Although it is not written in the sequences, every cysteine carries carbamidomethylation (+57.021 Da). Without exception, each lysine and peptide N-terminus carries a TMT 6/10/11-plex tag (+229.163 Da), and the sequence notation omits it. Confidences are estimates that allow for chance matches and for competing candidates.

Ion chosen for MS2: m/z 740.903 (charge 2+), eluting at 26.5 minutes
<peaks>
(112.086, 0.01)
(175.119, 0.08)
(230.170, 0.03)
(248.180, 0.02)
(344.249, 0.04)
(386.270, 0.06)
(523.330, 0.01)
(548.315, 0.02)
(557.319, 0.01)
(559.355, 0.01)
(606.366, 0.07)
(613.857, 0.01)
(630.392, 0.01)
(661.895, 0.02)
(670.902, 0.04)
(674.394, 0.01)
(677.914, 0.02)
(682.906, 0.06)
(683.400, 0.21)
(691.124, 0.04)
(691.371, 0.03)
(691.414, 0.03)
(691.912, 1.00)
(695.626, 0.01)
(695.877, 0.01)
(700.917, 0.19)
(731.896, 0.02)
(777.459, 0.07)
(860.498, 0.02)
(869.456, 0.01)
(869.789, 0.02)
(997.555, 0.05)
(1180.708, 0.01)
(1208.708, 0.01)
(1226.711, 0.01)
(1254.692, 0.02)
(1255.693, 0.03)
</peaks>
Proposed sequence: RHT[+79.9663]FASLALR, very strong
Modified residues: phosphorylation on T3
Formula: C60[13C]4H107N19[15N]O18P
Matched intensity: 63%
Bond coverage: 6 of 9
Observed mass: 1479.791 Da
Order not fixed by the main ion series: S6-L9
Ions assigned:
  175.119 y1+
  559.355 y5+
  630.392 y6+
  777.459 y7+
  386.270 b1+
  523.330 b2+
  860.498 y8-H3PO4+
  997.555 y9-H3PO4+
  606.366 b3-H3PO4+
  548.315 b8-H3PO4++
  1208.708 b9-H3PO4+
  691.912 precursor-H3PO4++
  731.896 precursor-H2O++
  112.086 imm. R-NH3
  230.170 tag ion

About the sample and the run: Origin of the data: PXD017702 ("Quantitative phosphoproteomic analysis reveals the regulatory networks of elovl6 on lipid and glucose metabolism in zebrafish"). Sample organism: Danio rerio. Recorded for this sample: material: liver; extract: IMAC phosphopeptide enrichment; tmt mix: wild type and elovl6 knockout livers. The protein sample was treated with trypsin for digestion. These are HCD spectra acquired on Q Exactive Plus.